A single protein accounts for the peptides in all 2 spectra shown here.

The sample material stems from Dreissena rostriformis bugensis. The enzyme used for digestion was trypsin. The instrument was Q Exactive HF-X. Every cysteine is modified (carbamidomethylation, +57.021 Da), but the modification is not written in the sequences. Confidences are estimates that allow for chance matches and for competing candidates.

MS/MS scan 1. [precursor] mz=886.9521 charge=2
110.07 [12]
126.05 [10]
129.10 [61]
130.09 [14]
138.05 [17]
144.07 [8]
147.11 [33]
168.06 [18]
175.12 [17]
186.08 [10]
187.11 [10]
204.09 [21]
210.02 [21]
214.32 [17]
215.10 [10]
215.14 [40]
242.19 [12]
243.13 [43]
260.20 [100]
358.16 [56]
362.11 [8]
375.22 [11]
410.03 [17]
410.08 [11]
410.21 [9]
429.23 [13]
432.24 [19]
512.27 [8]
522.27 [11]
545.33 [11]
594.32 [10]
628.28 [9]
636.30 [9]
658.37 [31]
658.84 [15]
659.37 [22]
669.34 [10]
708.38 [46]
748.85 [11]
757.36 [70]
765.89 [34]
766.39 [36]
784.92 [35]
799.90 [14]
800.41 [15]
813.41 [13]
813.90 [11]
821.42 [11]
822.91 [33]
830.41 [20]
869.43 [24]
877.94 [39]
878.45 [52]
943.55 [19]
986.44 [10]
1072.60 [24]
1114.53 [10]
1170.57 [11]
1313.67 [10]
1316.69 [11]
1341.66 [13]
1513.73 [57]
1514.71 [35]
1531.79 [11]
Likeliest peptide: IEDVEDERKNLGDLK (confidence 99%)
Fragment matches: 260.20 = y2, 757.36 = b13^2, 129.10 = y1-H2O, 358.16 = b3, 708.38 = y12^2, 243.13 = b2, 215.14 = a2, 877.94 = prec-H2O^2, 766.39 = y13^2 iso1, 765.89 = y13^2, 147.11 = y1, 1072.60 = y9, 659.37 = y6, 830.41 = y14^2, 432.24 = y4, 658.84 = y11^2, 130.09 = y1-NH3, 1341.66 = b11, 242.19 = y2-H2O, 375.22 = y3, 545.33 = y5, 748.85 = b13-NH3^2, 813.90 = b14^2, 1316.69 = y11, 187.11 = internal-DV-CO, 986.44 = b8, 1114.53 = b9, 594.32 = y10^2, 215.10 = internal-DV, 1313.67 = a11

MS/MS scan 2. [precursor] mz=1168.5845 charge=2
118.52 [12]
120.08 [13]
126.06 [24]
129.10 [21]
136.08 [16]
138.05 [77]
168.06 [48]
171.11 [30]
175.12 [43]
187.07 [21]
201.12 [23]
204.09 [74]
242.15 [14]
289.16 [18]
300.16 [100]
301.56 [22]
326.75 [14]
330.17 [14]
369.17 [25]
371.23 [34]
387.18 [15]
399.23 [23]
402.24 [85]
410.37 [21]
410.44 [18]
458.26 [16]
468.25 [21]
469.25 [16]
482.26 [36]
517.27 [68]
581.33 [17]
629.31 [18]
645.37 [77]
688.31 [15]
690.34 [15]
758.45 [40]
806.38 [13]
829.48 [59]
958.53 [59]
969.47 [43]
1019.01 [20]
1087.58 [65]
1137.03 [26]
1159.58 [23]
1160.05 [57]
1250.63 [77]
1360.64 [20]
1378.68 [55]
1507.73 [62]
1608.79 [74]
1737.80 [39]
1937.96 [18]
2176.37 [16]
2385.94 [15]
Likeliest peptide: LGEVSLETEQYEEAIKDLNR (confidence 99%)
Fragment matches: 300.16 = b3, 402.24 = y3, 645.37 = y5, 1250.63 = y10, 1608.79 = y13, 517.27 = y4, 1087.58 = y9, 1507.73 = y12, 958.53 = y8, 829.48 = y7, 1160.05 = prec-NH3^2, 1378.68 = y11, 175.12 = y1, 969.47 = y16^2, 758.45 = y6, 1737.80 = y14, 371.23 = a4, 171.11 = b2, 1159.58 = prec-H2O^2, 399.23 = b4, 201.12 = internal-SL, 187.07 = internal-GE, 468.25 = b5-H2O, 1019.01 = y17^2, 1360.64 = b12-H2O, 1937.96 = y16, 289.16 = y2, 581.33 = b6-H2O, 136.08 = immonium Y

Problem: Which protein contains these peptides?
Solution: Tetratricopeptide SHNi-TPR domain-containing protein (DPMN_192605, A0A9D3Y3S3, Dreissena polymorpha).

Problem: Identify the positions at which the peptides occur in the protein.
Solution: LGEVSLETEQYEEAIKDLNR (445-464), IEDVEDERKNLGDLK (560-574).

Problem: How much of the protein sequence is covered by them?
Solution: 35 of 663 residues, which is 5%.